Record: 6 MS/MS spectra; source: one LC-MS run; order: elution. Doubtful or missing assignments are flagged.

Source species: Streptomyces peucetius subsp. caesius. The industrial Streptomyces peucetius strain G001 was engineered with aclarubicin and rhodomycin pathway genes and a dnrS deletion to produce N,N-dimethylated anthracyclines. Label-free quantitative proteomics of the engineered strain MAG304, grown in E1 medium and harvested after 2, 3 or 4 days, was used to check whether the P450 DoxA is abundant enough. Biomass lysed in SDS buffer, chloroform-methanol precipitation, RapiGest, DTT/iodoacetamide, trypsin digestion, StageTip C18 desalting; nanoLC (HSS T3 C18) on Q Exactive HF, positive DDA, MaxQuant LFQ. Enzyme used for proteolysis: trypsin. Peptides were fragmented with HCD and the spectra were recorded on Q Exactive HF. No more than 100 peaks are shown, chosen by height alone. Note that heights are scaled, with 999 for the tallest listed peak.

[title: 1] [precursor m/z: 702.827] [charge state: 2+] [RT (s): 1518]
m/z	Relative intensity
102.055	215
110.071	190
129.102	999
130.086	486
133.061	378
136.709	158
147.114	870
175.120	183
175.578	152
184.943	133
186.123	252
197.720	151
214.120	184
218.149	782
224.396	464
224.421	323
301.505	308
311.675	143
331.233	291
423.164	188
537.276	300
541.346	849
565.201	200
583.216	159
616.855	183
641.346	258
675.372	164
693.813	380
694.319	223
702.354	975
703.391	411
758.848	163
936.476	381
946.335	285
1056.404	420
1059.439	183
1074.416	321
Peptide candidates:
1) ESDHNFNTEIAK (confident, 98%)
Chemical formula: C59H89N17O23; Theoretical neutral mass: 1403.6317 Da; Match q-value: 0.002
Marked peaks:
102.055	a1
110.071	immonium H
129.102	y1-H2O
130.086	y1-NH3
147.114	y1
218.149	y2
331.233	y3
537.276	y9^2+
565.201	b5-H2O
583.216	b5
675.372	y6
693.813	p-H2O^2+
694.319	p-H2O^2+ M+1
936.476	y8
1056.404	b9-H2O
1074.416	b9

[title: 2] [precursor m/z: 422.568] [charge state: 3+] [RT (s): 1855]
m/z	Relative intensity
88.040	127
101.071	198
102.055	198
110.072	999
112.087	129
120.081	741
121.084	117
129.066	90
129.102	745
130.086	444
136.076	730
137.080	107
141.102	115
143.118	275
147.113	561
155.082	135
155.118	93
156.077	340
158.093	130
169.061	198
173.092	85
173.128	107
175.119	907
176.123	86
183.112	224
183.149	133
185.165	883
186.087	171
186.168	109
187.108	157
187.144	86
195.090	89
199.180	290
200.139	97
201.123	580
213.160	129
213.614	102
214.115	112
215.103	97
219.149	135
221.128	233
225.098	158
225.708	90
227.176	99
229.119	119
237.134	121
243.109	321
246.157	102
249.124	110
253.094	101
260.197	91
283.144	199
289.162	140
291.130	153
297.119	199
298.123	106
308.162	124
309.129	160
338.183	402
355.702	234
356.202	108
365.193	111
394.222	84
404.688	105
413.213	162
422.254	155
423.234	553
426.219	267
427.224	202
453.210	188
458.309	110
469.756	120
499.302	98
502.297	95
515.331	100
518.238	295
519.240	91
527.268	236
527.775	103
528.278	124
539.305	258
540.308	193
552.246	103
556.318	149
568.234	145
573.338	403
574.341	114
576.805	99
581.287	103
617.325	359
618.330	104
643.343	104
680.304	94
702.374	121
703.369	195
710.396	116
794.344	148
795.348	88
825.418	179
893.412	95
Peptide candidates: no reliable match

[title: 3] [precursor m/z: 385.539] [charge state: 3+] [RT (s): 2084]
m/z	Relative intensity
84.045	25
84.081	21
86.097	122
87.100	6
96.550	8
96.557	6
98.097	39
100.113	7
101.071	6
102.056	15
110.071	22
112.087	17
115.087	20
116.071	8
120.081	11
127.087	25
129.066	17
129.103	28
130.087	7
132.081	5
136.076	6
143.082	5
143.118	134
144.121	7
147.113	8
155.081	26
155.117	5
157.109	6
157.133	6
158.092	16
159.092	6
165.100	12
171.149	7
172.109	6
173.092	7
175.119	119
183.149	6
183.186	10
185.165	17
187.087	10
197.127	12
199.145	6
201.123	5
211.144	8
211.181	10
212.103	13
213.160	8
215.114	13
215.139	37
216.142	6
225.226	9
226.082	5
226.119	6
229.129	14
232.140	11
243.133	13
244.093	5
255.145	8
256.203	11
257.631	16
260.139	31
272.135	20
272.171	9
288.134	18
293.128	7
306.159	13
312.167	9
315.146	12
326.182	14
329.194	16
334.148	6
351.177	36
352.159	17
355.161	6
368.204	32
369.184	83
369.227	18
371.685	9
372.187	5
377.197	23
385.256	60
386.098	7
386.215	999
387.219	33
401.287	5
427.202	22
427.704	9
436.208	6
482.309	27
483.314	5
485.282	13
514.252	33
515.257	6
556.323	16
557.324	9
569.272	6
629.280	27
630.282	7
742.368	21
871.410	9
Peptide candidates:
1) LVADGC[Carbamidomethyl]GLPPR (fairly confident, 85%)
Chemical formula: C49H83N15O15S; Theoretical neutral mass: 1153.5914 Da; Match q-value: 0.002
Marked peaks:
86.097	immonium L/I
87.100	immonium L/I M+1
112.087	immonium R-NH3
157.109	y1-H2O
158.092	y1-NH3
175.119	y1
185.165	a2
213.160	b2
244.093	int ADG
255.145	y2-NH3
256.203	a3
272.171	y2
369.227	y3
427.202	y8-H2O^2+
427.704	y8-H2O^2+ M+1
436.208	y8^2+
482.309	y4
483.314	y4 M+1
871.410	y8
Probable second peptide in the scan: EKPQEGVVLAVGPGR (4+, m/z 384.72): y2 232.140, y3 329.194, y4 386.215, y5 485.282, y6 556.323

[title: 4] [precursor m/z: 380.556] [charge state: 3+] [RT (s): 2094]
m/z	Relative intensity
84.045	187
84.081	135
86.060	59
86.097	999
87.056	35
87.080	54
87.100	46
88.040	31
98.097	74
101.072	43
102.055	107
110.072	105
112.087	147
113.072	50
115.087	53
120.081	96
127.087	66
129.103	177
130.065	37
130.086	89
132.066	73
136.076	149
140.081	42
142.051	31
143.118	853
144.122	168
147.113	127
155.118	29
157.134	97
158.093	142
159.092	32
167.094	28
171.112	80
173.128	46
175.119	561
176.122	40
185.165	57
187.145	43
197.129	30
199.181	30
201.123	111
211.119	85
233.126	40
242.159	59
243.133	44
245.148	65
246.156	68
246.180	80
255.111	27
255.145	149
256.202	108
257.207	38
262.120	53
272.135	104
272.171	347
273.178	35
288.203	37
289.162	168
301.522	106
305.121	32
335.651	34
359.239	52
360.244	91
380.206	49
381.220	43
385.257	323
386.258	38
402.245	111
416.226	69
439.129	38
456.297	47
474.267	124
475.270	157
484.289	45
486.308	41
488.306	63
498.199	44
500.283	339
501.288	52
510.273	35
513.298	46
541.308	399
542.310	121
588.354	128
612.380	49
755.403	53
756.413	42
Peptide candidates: no confident match

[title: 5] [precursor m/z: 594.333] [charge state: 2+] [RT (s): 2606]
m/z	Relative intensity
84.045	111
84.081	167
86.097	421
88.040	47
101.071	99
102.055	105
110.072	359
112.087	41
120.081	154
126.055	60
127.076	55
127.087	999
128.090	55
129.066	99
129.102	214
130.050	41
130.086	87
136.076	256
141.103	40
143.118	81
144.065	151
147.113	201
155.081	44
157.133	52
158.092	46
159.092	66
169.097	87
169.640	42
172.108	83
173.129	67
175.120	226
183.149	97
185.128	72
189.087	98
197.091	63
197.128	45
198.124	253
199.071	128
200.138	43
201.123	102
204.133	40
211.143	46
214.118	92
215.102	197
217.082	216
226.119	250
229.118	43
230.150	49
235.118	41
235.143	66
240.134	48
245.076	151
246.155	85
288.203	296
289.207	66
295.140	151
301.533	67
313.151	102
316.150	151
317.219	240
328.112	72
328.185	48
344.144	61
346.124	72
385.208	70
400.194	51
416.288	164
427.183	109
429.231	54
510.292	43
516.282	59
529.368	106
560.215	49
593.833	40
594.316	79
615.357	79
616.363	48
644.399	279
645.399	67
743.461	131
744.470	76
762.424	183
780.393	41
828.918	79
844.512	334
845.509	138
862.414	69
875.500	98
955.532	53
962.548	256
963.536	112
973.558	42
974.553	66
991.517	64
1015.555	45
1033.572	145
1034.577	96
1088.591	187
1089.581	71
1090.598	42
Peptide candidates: no reliable match

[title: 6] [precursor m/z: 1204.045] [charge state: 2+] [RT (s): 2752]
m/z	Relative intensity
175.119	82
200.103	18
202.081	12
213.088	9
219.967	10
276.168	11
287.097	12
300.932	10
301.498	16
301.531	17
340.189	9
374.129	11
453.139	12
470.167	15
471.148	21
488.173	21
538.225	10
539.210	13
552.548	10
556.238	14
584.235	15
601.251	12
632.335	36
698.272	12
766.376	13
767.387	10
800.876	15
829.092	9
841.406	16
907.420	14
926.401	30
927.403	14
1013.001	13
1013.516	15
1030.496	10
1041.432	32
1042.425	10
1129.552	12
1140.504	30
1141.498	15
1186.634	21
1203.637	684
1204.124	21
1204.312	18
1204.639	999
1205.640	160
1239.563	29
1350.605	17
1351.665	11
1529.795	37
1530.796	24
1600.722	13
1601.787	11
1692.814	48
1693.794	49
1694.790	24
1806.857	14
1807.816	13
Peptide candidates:
1) NSGNDINPDLQVVDC[Carbamidomethyl]GGSEAAFK (fairly confident, 90%)
Chemical formula: C99H155N29O39S; Theoretical neutral mass: 2406.0758 Da; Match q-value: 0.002
Marked peaks:
202.081	b2
276.168	y2-H2O
287.097	int GND
374.129	int SGND
470.167	b5-H2O
471.148	b5-NH3
488.173	b5
584.235	b6-NH3
601.251	b6
698.272	b7-NH3
766.376	y8
926.401	y9
927.403	y9 M+1
1041.432	y10
1140.504	y11
1141.498	y11 M+1
1239.563	y12
1350.605	y13-NH3
1692.814	y16
1806.857	y17